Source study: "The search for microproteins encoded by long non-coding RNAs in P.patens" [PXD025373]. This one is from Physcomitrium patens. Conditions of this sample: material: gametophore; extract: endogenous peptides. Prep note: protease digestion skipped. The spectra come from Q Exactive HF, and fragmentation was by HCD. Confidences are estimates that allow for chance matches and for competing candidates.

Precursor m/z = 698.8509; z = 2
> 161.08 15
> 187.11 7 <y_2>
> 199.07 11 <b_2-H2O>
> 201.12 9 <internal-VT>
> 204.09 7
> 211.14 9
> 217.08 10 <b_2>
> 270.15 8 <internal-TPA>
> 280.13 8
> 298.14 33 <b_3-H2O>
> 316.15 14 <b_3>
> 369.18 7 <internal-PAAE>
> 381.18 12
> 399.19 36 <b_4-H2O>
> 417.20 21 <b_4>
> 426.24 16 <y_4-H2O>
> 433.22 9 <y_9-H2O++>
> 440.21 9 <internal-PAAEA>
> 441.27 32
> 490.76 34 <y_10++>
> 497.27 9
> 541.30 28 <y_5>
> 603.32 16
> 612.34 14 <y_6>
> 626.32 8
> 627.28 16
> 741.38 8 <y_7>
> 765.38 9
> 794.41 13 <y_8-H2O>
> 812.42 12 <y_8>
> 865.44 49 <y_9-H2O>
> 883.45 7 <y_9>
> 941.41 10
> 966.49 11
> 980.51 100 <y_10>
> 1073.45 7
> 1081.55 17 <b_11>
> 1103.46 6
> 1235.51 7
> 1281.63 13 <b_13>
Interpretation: ESVTPAAEAPKEAP
Probability correct: 99%
Modified residues: none | Explained intensity: 73% | Bonds covered: 11 of 13 | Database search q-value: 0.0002